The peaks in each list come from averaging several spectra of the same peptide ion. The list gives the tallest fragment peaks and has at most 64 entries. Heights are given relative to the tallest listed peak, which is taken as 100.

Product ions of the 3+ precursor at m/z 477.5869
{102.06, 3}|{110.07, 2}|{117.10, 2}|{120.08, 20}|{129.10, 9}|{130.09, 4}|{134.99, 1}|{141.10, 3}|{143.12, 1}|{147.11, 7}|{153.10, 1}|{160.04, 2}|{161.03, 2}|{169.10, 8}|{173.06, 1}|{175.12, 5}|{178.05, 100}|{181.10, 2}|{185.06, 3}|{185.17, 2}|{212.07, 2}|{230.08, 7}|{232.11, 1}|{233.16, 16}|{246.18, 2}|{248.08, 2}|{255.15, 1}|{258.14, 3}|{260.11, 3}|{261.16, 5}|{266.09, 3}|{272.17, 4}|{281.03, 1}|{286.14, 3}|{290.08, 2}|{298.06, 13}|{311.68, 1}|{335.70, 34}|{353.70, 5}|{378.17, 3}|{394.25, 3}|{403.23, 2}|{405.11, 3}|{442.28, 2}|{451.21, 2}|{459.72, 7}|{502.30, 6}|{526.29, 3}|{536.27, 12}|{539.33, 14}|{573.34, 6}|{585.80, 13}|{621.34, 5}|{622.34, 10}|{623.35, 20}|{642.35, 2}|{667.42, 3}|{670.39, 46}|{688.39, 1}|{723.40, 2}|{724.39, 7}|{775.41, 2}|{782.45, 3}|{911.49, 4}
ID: FLVC[Carbamidomethyl]EDKPGIPR
Conf.: 50%
Alternatives: FIVC[Carbamidomethyl]EDKPGIPR [50%]
Peak assignments, assuming the first:
* 175.12 = y1
* 272.17 = y2
* 442.28 = y4
* 539.33 = y5
* 667.42 = y6
* 782.45 = y7
* 911.49 = y8
* 536.27 = y9++
* 585.80 = y10++
* 642.35 = y11++
* 261.16 = b2
* 255.15 = y2-NH3
* 233.16 = a2
* 405.11 = internal C[Carbamidomethyl]ED
* 102.06 = immonium E
* 120.08 = immonium F

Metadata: Species: Escherichia coli. Fragmented by HCD.